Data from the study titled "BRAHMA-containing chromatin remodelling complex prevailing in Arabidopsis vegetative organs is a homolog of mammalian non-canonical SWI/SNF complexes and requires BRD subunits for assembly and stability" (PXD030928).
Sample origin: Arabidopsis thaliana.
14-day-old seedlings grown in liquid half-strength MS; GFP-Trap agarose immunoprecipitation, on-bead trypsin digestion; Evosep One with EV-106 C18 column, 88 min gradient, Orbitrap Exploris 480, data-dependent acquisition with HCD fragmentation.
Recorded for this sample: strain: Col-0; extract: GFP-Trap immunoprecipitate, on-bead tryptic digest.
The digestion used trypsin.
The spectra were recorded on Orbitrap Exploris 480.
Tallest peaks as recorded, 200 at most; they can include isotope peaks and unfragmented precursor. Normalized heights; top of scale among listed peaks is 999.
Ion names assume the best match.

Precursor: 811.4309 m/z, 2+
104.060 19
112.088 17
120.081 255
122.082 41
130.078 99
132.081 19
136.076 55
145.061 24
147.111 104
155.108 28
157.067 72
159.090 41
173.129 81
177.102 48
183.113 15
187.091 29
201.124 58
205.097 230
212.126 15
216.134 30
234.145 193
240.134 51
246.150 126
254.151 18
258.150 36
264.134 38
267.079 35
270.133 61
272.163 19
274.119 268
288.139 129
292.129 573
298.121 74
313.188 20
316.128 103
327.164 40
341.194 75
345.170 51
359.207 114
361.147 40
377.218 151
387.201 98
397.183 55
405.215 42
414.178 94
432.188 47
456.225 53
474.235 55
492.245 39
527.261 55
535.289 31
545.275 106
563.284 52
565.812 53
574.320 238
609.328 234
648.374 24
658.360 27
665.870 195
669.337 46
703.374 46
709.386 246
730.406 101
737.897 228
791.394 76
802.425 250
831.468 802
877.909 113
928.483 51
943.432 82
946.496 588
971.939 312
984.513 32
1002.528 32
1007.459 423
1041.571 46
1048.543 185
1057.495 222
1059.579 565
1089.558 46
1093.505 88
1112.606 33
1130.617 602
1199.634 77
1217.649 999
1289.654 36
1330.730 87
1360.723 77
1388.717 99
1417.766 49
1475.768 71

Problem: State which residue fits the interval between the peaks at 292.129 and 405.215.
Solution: The peaks are 113.086 apart, matching leucine or isoleucine (L/I) with residue mass 113.084.

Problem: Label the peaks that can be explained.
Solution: 147.11 y1+ +K, 234.15 y2+ +S, 574.32 y6+, 831.47 y8+ +TR, 946.50 y9+ +D, 1059.58 y10+ +L, 1130.62 y11+ +A, 565.81 y11++, 1217.65 y12+ +S, 609.33 y12++, 1330.73 y13+ +L, 665.87 y13++, 1417.77 y14+ +S, 709.39 y14++, 737.90 y15++ +G, 205.10 b2+ +FG, 292.13 b3+ +S, 405.22 b4+ +L, 492.25 b5+ +S, 563.28 b6+ +A, 791.39 b8+ +LD, 1048.54 b10+ +TR, 1289.65 b13+ +PGS, 1388.72 b14+ +V, 216.13 y2-H2O+, 928.48 y9-H2O+, 1041.57 y10-H2O+, 1112.61 y11-H2O+, 1199.63 y12-H2O+, 274.12 b3-H2O+, 387.20 b4-H2O+, 474.24 b5-H2O+, 545.28 b6-H2O+, 658.36 b7-H2O+, 177.10 a2+, 264.13 a3+, 377.22 a4+, 535.29 a6+, 1360.72 a14+, 802.43 prec-H2O++, 145.06 internal GS, 173.13 internal SL-CO, 183.11 internal SL-H2O, 201.12 internal SL, 254.15 internal LSA-H2O, 272.16 internal LSA, 112.09 imm. R-NH3, 120.08 imm. F

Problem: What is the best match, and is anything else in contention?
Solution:
1) FGSLSALDTRPGSVSK [99%]

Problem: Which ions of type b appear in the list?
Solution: b2, b3, b4, b5, b6, b8, b10, b13 and b14.

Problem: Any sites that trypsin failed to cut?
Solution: There are none.